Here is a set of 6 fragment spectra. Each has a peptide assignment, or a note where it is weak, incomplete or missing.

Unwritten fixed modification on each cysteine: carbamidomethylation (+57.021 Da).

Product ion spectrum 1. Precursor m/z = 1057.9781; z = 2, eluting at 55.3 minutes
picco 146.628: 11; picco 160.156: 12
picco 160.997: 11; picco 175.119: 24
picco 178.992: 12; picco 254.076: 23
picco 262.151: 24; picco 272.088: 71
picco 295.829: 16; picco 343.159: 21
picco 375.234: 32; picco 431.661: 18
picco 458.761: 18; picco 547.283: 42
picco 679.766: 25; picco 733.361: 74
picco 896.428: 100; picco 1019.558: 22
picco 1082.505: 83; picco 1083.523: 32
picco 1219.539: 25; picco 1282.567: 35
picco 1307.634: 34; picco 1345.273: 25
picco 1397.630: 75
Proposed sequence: DSSVSLQDAEWYWGDISR selected as M+1 0.90
Modified residues: none; Formula: C93H132N24O33; Calculated monoisotopic mass: 2112.9389 Da; Organism: Homo sapiens; Stretches of unproven order: D1-E10, G14-D15
Peak annotations: 896.43 y7, 1082.51 y8, 733.36 y6, 272.09 b3-H2O, 547.28 y5, 375.23 y3, 262.15 y2, 175.12 y1

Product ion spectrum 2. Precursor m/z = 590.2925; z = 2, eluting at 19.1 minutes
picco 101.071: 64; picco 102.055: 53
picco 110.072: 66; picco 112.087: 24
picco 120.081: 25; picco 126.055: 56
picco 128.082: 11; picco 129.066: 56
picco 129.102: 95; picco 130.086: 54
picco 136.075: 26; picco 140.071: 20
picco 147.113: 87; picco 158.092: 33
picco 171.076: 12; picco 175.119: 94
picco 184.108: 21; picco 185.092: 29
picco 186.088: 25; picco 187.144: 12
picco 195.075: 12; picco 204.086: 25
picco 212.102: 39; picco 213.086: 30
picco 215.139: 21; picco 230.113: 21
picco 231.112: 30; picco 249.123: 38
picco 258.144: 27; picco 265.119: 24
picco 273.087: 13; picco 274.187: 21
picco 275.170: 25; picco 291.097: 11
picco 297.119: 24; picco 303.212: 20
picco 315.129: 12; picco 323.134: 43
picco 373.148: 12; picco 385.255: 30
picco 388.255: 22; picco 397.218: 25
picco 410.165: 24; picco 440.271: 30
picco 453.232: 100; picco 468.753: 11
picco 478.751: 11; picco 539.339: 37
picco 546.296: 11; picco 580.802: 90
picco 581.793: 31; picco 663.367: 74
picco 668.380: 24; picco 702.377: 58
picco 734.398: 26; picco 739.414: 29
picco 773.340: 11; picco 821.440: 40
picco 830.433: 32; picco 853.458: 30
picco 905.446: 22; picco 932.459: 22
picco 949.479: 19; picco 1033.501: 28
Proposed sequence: QTQSASSTLQK selected as M+1 0.75 / QTQ[Deamidated]SASSTLQK 0.10
Organism: Homo sapiens
Peak annotations for the first candidate: 129.10 y1-H2O, 580.80 prec-H2O 2+, 147.11 y1, 663.37 y6, 101.07 a1, 130.09 y1-NH3, 821.44 y8, 212.10 b2-H2O, 213.09 b2-NH3, 1033.50 y10-NH3, 258.14 y2-NH3, 734.40 y7, 275.17 y2, 388.26 y3, 932.46 y9-NH3, 230.11 b2, 949.48 y9, 773.34 b8-H2O

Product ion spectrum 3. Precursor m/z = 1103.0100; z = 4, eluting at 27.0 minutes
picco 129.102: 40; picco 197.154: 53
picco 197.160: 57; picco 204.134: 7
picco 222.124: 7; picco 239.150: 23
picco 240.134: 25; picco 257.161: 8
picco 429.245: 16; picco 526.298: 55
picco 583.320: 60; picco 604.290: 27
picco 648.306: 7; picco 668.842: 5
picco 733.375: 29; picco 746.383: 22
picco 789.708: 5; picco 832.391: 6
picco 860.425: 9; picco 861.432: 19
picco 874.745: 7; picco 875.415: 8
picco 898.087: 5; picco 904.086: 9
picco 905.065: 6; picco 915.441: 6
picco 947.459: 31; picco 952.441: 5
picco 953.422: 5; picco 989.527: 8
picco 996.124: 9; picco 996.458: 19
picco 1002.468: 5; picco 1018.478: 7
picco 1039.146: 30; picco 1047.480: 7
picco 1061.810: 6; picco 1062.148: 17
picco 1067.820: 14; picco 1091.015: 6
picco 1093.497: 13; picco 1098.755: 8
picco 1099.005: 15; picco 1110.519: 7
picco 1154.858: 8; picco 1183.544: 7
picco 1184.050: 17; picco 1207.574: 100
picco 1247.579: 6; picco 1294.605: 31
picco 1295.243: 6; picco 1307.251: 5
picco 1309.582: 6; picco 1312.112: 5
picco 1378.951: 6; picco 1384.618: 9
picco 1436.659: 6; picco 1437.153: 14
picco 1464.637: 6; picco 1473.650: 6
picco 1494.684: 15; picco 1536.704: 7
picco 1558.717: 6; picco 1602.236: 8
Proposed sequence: KQPHGGQQKPSYGSGYQSHQGQQQSYNQSPYSNYGPPQGK selected as M+1 0.35 / KQPHGGQQKPSYGSGYQSHQGQQQ[Deamidated]SYNQSPYSNYGPPQGK 0.20 / KQPHGGQQKPSYGSGYQSHQGQ[Deamidated]QQSYNQSPYSNYGPPQGK 0.15 / KQPHGGQQKPSYGSGYQ[Deamidated]SHQGQQQSYNQSPYSNYGPPQGK 0.05
Peak annotations for the first candidate: 1207.57 y11, 583.32 y6, 526.30 y5, 129.10 y1-H2O, 947.46 y9, 1294.61 y12, 733.38 b7, 604.29 y11 2+, 240.13 b2-NH3, 239.15 b2-H2O, 746.38 y7, 861.43 b8, 996.46 b27 3+ iso1, 1184.05 b22 2+ iso1, 429.25 y4, 1437.15 b26 2+ iso1, 1067.82 b29 3+, 1093.50 y10-NH3, 860.43 y8, 996.12 b27 3+, 1384.62 y38 3+, 257.16 b2, 989.53 b9, 874.75 b24 3+, 1536.70 y14, 204.13 y2, 1183.54 b22 2+, 1110.52 y10, 1018.48 b19-NH3 2+, 1464.64 y26 2+, 1247.58 b23 2+, 1436.66 b26 2+, 1091.02 b20 2+, 668.84 b12 2+

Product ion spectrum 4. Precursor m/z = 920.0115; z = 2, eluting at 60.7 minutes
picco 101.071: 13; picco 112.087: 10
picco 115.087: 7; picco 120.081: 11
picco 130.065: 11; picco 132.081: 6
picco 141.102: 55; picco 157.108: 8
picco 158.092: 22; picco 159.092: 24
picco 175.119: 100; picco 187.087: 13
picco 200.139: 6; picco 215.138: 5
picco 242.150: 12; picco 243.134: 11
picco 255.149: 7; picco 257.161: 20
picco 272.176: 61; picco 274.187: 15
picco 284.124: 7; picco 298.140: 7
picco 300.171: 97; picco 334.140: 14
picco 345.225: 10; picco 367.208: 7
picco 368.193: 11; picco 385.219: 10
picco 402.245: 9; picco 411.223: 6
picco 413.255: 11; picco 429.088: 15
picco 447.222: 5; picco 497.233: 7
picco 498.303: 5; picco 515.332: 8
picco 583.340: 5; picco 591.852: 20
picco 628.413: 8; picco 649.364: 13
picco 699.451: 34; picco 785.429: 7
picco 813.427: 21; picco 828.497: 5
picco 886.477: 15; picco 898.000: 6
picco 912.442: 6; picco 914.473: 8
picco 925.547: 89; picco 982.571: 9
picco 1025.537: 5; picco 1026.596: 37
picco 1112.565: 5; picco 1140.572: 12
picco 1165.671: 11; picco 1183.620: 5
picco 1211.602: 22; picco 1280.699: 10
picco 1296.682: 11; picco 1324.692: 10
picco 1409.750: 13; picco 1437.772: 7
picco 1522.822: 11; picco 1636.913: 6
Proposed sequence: LWLEDRTPEALLQVR 0.99
Modified residues: none; Formula: C83H135N23O24; Calculated monoisotopic mass: 1838.0050 Da; Mass error: +1.9 ppm; Organism: Homo sapiens; Stretches of unproven order: L1-W2
Peak annotations: 175.12 y1, 300.17 b2, 925.55 y8, 272.18 a2, 1026.60 y9, 699.45 y6, 159.09 immonium W, 158.09 y1-NH3, 1211.60 b10, 813.43 b6, 591.85 y10 2+, 257.16 y2-NH3, 886.48 a7, 274.19 y2, 649.36 y11 2+, 1409.75 y12-NH3, 101.07 immonium Q, 1140.57 b9, 242.15 internal LQ, 413.26 b3, 1165.67 y10-NH3, 1522.82 y13-NH3, 243.13 internal LE, 112.09 immonium R-NH3, 385.22 y3-NH3, 1324.69 b11, 1280.70 y11-NH3, 402.25 y3, 914.47 b7, 157.11 y1-H2O, 628.41 y5, 515.33 y4, 785.43 a6, 1437.77 b12, 298.14 internal PEA, 411.22 internal PEAL, 498.30 y4-NH3, 583.34 y10-NH3 2+, 215.14 internal LE-CO, 828.50 y7

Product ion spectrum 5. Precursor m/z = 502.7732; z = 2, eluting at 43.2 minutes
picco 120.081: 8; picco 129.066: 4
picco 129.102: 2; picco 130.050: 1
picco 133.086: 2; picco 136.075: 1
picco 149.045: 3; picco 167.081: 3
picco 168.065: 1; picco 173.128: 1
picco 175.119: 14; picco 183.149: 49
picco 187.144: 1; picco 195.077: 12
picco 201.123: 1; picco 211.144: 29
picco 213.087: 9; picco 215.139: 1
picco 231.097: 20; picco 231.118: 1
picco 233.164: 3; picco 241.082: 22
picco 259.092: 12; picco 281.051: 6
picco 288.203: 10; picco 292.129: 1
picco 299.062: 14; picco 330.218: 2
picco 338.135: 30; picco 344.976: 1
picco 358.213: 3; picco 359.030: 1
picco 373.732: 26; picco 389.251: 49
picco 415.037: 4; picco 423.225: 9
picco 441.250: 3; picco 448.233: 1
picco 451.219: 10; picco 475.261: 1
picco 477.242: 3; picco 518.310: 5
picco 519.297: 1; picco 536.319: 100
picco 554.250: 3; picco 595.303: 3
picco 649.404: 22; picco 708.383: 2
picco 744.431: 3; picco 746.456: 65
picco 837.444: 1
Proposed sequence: EQ[Deamidated]PLFTLR 0.99
Modified residues: deamidation on Q2; Formula: C46H73N11O14; Calculated monoisotopic mass: 1003.5338 Da; Mass error: -2.0 ppm; Organism: Homo sapiens; Stretches of unproven order: E1-Q2
Peak annotations: 536.32 y4, 746.46 y6, 183.15 internal PL-CO, 389.25 y3, 338.14 b3-H2O, 211.14 internal PL, 373.73 y6 2+, 649.40 y5, 241.08 b2-H2O, 231.10 a2, 175.12 y1, 259.09 b2, 288.20 y2, 451.22 b4-H2O, 120.08 immonium F, 518.31 y4-H2O, 358.21 internal PLF, 519.30 y4-NH3, 187.14 internal TL-CO, 215.14 internal TL

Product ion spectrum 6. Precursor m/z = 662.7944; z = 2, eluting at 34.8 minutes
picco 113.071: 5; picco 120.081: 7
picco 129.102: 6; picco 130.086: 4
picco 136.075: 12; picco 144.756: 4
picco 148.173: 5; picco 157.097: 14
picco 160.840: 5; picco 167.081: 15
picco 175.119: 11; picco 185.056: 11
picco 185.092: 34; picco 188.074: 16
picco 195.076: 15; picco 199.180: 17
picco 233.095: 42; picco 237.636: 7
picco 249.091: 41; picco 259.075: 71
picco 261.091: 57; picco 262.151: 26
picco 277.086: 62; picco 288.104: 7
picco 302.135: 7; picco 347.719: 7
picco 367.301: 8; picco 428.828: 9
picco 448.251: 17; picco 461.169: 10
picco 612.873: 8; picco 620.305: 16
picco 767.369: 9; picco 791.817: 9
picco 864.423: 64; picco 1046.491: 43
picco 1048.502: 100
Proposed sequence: M[Oxidation]EPSPFGDVSSR 0.99
Modified residues: oxidation on M1; Formula: C55H85N15O21S; Calculated monoisotopic mass: 1323.5765 Da; Mass error: -1.7 ppm; Organism: Homo sapiens; Stretches of unproven order: M1-E2, P3-S4, G7-D8, V9-S10
Peak annotations: 1048.50 y10, 259.08 b2-H2O, 864.42 y8, 277.09 b2, 249.09 a2, 185.09 internal PS, 262.15 y2, 448.25 y4, 620.31 y6, 167.08 internal PS-H2O, 157.10 internal PS-CO, 175.12 y1, 461.17 b4, 767.37 y7, 120.08 immonium F, 302.14 y6-NH3 2+

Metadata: The sample comes from Homo sapiens. Protease used: trypsin. Spectra were acquired by HCD fragmentation.